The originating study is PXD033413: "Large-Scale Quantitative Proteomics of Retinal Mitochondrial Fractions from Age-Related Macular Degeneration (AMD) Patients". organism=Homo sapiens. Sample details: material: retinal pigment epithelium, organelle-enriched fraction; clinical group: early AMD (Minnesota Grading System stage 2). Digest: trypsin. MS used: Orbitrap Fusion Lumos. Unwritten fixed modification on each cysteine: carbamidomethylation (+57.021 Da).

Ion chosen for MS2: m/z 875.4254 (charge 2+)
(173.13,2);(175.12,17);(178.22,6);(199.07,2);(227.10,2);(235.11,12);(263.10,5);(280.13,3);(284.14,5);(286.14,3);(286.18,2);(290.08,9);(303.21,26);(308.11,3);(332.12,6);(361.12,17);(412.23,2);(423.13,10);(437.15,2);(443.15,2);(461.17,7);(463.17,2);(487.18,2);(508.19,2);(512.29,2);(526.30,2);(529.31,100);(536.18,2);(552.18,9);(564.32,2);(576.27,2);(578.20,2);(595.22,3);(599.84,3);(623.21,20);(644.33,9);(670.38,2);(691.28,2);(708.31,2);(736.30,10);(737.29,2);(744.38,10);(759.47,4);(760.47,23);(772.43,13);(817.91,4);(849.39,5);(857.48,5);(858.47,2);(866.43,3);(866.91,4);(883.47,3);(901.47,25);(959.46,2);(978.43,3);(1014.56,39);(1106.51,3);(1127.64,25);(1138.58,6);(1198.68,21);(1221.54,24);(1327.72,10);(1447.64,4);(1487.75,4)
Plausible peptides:
  DFCEALLEKDPEKR (prob. 99%)
Precursor mass error: -2.3 ppm; Source protein: Rhodopsin kinase GRK1 (GRK1, Q15835); Stretches of unproven order: P11-E12
Ion assignments: y1 at 175.12 | PE internal at 227.10 | a2 at 235.11 | b2 at 263.10 | y2-17 at 286.18 | CE internal at 290.08 | y2 at 303.21 | FC internal at 308.11 | CEA internal at 361.12 | b3 at 423.13 | FCE internal at 437.15 | FCEA internal at 508.19 | y4 at 529.31 | b4 at 552.18 | y9(2+) at 564.32 | a5 at 595.22 | y10(2+) at 599.84 | b5 at 623.21 | y5 at 644.33 | b6 at 736.30 | y12(2+) at 744.38 | y6 at 772.43 | y13(2+) at 817.91 | b7 at 849.39 | precursor-18(2+) at 866.43 | precursor-17(2+) at 866.91 | y7-18 at 883.47 | y7 at 901.47 | b8 at 978.43 | y8 at 1014.56 | y9 at 1127.64 | y10 at 1198.68 | b10 at 1221.54 | y11 at 1327.72 | b12 at 1447.64 | y12 at 1487.75